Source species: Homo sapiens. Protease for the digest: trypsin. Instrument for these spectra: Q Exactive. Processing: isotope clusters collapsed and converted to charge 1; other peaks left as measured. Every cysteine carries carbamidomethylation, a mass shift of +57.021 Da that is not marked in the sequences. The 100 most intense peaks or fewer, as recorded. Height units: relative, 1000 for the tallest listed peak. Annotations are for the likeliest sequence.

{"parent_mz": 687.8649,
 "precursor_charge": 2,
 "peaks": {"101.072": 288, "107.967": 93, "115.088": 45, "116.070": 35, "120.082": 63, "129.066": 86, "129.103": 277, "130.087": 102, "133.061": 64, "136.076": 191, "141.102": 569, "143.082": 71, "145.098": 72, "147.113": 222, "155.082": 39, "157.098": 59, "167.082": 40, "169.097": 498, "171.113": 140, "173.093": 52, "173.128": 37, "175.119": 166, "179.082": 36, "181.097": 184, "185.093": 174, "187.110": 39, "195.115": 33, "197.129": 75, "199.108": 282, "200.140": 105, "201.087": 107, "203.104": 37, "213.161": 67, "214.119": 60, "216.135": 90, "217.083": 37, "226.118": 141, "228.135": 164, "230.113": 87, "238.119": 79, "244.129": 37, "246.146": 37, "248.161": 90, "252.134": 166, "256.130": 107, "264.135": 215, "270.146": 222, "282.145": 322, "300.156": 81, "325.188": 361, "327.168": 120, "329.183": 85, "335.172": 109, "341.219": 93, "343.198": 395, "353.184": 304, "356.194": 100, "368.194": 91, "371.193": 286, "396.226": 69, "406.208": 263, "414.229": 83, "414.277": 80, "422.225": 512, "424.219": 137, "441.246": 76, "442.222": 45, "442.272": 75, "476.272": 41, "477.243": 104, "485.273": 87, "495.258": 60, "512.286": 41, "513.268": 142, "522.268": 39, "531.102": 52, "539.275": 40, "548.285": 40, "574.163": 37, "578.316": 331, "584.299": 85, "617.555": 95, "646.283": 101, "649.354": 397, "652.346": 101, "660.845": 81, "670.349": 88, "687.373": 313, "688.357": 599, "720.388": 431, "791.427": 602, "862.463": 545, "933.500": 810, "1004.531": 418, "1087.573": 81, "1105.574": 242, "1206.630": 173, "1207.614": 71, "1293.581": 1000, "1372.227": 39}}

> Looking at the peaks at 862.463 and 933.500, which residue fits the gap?
It works out to 71.037, which fits alanine (A) (residue mass 71.037).

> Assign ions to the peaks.
147.113: y1; 248.161: y2; 422.225: y4; 578.316: y6; 649.354: y7; 720.388: y8; 791.427: y9; 862.463: y10; 933.500: y11; 1004.531: y12; 1105.574: y13; 1206.630: y14; 652.346: y15²⁺; 169.097: b2; 270.146: b3; 371.193: b4; 442.222: b5; 513.268: b6; 584.299: b7; 129.103: y1-H2O; 130.087: y1-NH3; 1087.573: y13-H2O; 252.134: b3-H2O; 353.184: b4-H2O; 424.219: b5-H2O; 495.258: b6-H2O; 141.102: a2; 343.198: a4; 485.273: a6; 101.072: internal AG-CO; 115.088: internal AA-CO; 129.066: internal AG; 143.082: internal AA; 145.098: internal TA-CO; 155.082: internal TA-H2O; 157.098: internal GV; 171.113: internal PT-CO; 173.093: internal TA; 181.097: internal PT-H2O; 185.093: internal TT-H2O; 187.110: internal VS; 199.108: internal PT; 203.104: internal TT; 214.119: internal AAA; 226.118: internal TAA-H2O; 228.135: internal AGV; 244.129: internal TAA; 282.145: internal PTT-H2O; 300.156: internal PTT

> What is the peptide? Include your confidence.
APTTAAAAAAGVSSTK, very strong, 99%

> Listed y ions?
y1, y2, y4, y6, y7, y8, y9, y10, y11, y12, y13, y14 and y15.

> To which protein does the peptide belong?
Melanoma-associated antigen B2 (MAGEB2, O15479), residues 65 to 80.

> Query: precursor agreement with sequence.
With a calculated m/z of 687.8648, the error comes to +0.1 ppm.

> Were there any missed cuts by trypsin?
No missed cleavages.